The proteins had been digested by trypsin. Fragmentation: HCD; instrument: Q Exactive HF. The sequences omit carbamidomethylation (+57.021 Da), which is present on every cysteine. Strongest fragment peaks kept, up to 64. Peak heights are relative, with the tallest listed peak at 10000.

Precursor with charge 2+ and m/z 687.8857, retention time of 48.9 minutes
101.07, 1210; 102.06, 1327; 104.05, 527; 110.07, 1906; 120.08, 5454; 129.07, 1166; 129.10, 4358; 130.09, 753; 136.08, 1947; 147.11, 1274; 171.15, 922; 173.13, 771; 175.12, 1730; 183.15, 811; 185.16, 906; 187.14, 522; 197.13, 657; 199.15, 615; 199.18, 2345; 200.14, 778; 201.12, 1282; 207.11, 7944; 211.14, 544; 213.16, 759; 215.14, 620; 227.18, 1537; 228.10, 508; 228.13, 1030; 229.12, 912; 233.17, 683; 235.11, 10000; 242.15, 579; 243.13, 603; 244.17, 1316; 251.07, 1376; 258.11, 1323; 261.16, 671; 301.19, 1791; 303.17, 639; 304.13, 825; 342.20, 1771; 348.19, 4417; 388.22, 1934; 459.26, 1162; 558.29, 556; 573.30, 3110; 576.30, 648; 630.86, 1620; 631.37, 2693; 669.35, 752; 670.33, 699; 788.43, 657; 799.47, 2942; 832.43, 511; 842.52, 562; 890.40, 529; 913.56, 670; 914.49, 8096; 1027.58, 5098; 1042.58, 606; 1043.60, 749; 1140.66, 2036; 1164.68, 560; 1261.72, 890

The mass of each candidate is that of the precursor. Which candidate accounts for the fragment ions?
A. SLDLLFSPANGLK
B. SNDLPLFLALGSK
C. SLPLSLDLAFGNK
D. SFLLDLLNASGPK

D, sequence SFLLDLLNASGPK. b and y ions with a match: 2 for A, 1 for B, 3 for C and 13 for D.

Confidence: almost certain, 99%
Explained peaks: [(120.08, "imm(F)"), (129.10, "y1-H2O"), (130.09, "y1-NH3"), (147.11, "y1"), (199.18, "int. LL-CO"), (200.14, "int. LN-CO"), (201.12, "int. LD-CO"), (207.11, "a2"), (227.18, "int. LL"), (228.13, "int. LN"), (229.12, "int. LD"), (233.17, "int. FL-CO"), (235.11, "b2"), (244.17, "y2"), (261.16, "int. FL"), (301.19, "y3"), (342.20, "int. LLD"), (348.19, "b3"), (388.22, "y4"), (459.26, "y5"), (558.29, "b5-H2O"), (573.30, "y6"), (576.30, "b5"), (799.47, "y8"), (914.49, "y9"), (1027.58, "y10"), (1140.66, "y11")]